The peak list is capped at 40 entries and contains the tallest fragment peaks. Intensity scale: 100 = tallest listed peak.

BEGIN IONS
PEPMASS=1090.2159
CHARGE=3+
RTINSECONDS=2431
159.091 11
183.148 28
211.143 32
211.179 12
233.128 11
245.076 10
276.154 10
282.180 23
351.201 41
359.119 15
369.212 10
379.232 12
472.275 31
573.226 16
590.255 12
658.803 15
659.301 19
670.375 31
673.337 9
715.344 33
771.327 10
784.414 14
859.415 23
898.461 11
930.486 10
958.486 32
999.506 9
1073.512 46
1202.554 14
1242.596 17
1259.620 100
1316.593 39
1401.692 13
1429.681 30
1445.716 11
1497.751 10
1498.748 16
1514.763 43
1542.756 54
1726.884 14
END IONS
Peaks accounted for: imm. W (159.091); int(LP-CO) (183.148); int(LP) (211.143); int(DE) (245.076); y2 (276.154); int(PLA) (282.180); int(DEN) (359.119); int(PLAS) (369.212); y4 (472.275); int(PYTNN) (590.255); b10^2 (658.803); b10^2 iso1 (659.301); y6 (670.375); b5 (673.337); b11^2 (715.344); y7 (784.414); b6 (859.415); y8 (898.461); a7 (930.486); b7 (958.486); y9 (999.506); b8 (1073.512); b9 (1202.554); y11-NH3 (1242.596); y11 (1259.620); b10 (1316.593); a11 (1401.692); b11 (1429.681); y13 (1445.716); y14-H2O (1498.748); a12 (1514.763); b12 (1542.756); y16 (1726.884)
Sequences that fit:
* RPYQQWVDENLLPLASVPYTNNPTPVEK (99%)
Chemical formula: C149H226N38O45; Theoretical neutral mass: 3267.6564 Da; Backbone bonds with an ion: 16 of 27; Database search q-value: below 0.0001; Taxon: Flavobacterium johnsoniae; Measured neutral mass: 3267.626 Da

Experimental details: Sample from Flavobacterium johnsoniae UW101. Sample conditions: strain: UW101; material: soluble fraction; extract: SDS-PAGE gel bands, trypsin digest. Peptides were produced with trypsin as the protease. The data come from Orbitrap Fusion Lumos.